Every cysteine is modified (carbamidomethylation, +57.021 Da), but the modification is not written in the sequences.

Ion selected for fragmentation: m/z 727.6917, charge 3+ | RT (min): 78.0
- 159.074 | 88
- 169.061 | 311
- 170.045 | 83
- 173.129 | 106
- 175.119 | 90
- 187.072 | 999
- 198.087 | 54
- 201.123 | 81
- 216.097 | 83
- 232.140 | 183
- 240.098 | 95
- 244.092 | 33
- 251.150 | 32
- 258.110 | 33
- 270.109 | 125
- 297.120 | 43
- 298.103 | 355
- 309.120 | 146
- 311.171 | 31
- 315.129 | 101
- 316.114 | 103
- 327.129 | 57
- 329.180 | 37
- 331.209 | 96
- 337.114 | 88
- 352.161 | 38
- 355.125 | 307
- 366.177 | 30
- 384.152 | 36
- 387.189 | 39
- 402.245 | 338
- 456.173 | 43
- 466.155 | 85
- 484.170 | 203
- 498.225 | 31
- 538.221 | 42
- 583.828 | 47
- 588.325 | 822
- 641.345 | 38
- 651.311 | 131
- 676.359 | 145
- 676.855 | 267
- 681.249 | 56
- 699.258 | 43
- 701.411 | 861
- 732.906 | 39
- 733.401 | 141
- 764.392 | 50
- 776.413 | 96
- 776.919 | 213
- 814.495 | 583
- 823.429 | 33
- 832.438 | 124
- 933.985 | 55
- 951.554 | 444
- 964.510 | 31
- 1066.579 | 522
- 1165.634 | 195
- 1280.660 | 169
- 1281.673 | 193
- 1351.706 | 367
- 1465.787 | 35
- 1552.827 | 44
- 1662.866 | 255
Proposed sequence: EGEGEQSIADVDHLIWAVGR [0.99]
Elemental formula: C94H145N27O33
Theoretical neutral mass: 2180.0498 Da
Precursor mass error: +1.6 ppm
Matched intensity: 81%
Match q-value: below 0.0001
Species: Sordaria macrospora
Observed mass: 2180.053 Da
Order not shown by the fragments: E1-G2, G4-Q6
Annotated peaks: [(175.119, "y1"), (232.140, "y2"), (331.209, "y3"), (402.245, "y4"), (588.325, "y5"), (701.411, "y6"), (814.495, "y7"), (951.554, "y8"), (1066.579, "y9"), (1165.634, "y10"), (1280.660, "y11"), (1351.706, "y12"), (676.359, "y12++"), (732.906, "y13++"), (776.413, "y14++"), (187.072, "b2"), (316.114, "b3"), (1662.866, "y15-NH3"), (169.061, "b2-H2O"), (298.103, "b3-H2O"), (355.125, "b4-H2O"), (484.170, "b5-H2O"), (699.258, "b7-H2O"), (159.074, "a2"), (173.129, "int SI-CO"), (198.087, "int QS-H2O"), (201.123, "int SI"), (216.097, "int QS"), (240.098, "int EQ-H2O"), (244.092, "int GEG"), (251.150, "int HL"), (258.110, "int EQ"), (297.120, "int GEQ-H2O"), (311.171, "int QSI-H2O"), (315.129, "int GEQ"), (329.180, "int QSI"), (352.161, "int VDH"), (366.177, "int DHL"), (387.189, "int SIAD"), (1281.673, "y11 isotope")]

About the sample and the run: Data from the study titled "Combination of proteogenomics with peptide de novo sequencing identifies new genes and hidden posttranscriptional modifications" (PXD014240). Sample: Sordaria macrospora. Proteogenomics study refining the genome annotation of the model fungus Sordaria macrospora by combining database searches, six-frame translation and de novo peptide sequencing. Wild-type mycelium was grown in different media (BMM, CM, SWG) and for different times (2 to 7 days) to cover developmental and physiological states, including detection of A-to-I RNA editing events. Sample details: strain: R19027 (wild type); genotype: wild type; genome: PRJNA391581; material: mycelium; time: 7 days; medium: BMM liquid medium; method: trypsin digestion, pH 8. Digestion: trypsin.